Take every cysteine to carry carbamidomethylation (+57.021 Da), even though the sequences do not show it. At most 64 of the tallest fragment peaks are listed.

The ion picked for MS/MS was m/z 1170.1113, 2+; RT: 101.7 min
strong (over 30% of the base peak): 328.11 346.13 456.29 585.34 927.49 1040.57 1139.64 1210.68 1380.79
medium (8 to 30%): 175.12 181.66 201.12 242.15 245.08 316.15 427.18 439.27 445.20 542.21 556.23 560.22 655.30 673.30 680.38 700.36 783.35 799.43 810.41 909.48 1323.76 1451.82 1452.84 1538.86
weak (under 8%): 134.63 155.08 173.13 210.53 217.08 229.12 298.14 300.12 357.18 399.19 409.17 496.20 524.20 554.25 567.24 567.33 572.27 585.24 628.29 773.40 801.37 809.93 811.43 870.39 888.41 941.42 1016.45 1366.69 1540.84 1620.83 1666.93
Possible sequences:
#1 DETVDLQSAGIAVIQVDEPALR	99%
Precursor error: +2.7 ppm
Explained intensity: 86%
Cleavages seen: 18 of 21
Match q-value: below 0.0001
Source protein: 5-methyltetrahydropteroyltriglutamate--homocysteine methyltransferase (metE, P9WK07)
Residues: 589-610
Organism: Mycobacterium tuberculosis
Neutral mass: 2338.208 Da
Residues whose order the peaks leave open: D1-E2, P19-L21
Fragment annotation:
- y1, 175.12
- y4, 456.29
- y5, 585.34
- y6, 700.36
- y7, 799.43
- y8, 927.49
- y9, 1040.57
- y10, 1139.64
- y11, 1210.68
- y12, 1323.76
- y13, 1380.79
- y14, 1451.82
- y15, 1538.86
- y16, 1666.93
- b2, 245.08
- b3, 346.13
- b4, 445.20
- b5, 560.22
- b6, 673.30
- b7, 801.37
- b8, 888.41
- b10, 1016.45
- y4-NH3, 439.27
- y5-H2O, 567.33
- y8-H2O, 909.48
- b3-H2O, 328.11
- b4-H2O, 427.18
- b5-H2O, 542.21
- b6-H2O, 655.30
- b7-H2O, 783.35
- b8-H2O, 870.39
- b9-H2O, 941.42
- a2, 217.08
- internal TV-CO, 173.13
- internal TV, 201.12
- internal DL, 229.12
- internal LQ, 242.15
- internal EPA, 298.14
- internal TVD, 316.15
- internal DLQ, 357.18

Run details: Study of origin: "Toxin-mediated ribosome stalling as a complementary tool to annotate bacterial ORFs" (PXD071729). Organism of origin: Mycobacterium tuberculosis H37Rv. The proteins had been digested by trypsin. These spectra were measured on Orbitrap Eclipse.